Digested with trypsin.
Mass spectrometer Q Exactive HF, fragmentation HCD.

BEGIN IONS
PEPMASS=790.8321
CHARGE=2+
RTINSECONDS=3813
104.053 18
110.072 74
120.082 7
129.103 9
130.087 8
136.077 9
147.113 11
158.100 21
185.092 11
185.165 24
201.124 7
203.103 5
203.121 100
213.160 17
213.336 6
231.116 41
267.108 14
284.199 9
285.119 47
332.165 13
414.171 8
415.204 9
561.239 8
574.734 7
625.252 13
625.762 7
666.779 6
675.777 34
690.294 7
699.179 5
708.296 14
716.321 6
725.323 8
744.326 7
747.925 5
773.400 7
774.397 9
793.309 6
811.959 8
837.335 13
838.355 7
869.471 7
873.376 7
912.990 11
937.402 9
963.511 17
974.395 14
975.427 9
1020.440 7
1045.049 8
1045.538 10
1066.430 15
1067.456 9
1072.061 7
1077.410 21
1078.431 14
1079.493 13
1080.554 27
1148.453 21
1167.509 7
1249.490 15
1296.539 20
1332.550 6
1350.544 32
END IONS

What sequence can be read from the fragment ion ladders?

A precursor at m/z 790.8321 with charge 2+ means a neutral mass of 1579.650 Da.

We read the y series from the C-terminus, starting from water plus a proton (19.018):
y2 285.119: +266.101 = a gap that fits E + H (order open)
y4 561.239: +276.120 = a gap that fits E + F (order open)
y5 708.296: +147.057 = F
y6 837.335: +129.039 = E
y7 974.395: +137.060 = H
y8 1077.410: +103.015 = C
y9 1148.453: +71.043 = A
y10 1249.490: +101.037 = T
y11 1350.544: +101.054 = T
From the last y ion up to MH+: 230.11 = a gap that fits M + V (order open)

b-ion series, N-terminus onward, starting at 1.007 (a proton):
b2 231.116: +230.109 = a gap that fits E + T, or M + V (order open)
b3 332.165: +101.049 = T
b 744.326: +412.161 = a stretch of undetermined residues
b 873.376: +129.050 = E
b 1020.440: +147.064 = F
b 1167.509: +147.069 = F
b 1296.539: +129.030 = E
Delta mass, final b ion to full peptide (MH+ minus water): 266.11 = a gap that fits E + H (order open)

Putting the steps together: <gap 230.109>TTACHEFFE<gap 266.101>. This is not a full sequence.

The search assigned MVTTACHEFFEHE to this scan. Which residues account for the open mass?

MV accounts for the 230.109 gap (calc. 230.109).
HE accounts for the 266.101 gap (calc. 266.102).
The whole peptide comes to 1579.644 Da, against 1579.650 measured.

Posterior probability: 99%
Assignments: y2 (285.12); y4 (561.24); y5 (708.30); y6 (837.34); y7 (974.40); y8 (1077.41); y9 (1148.45); y9^2 (574.73); y10 (1249.49); y10^2 (625.25); y11 (1350.54); y11^2 (675.78); y12^2 (725.32); b2 (231.12); b3 (332.17); b7 (744.33); b8 (873.38); b9 (1020.44); b10 (1167.51); b11 (1296.54); y2-18 (267.11); y5-18 (690.29); y11-18 (1332.55); y11-18^2 (666.78); b4-18 (415.20); a2 (203.12); a7 (716.32); internal-TT-18 (185.09); internal-VT (201.12); internal-TT (203.10); imm. M (104.05); imm. H (110.07); imm. F (120.08)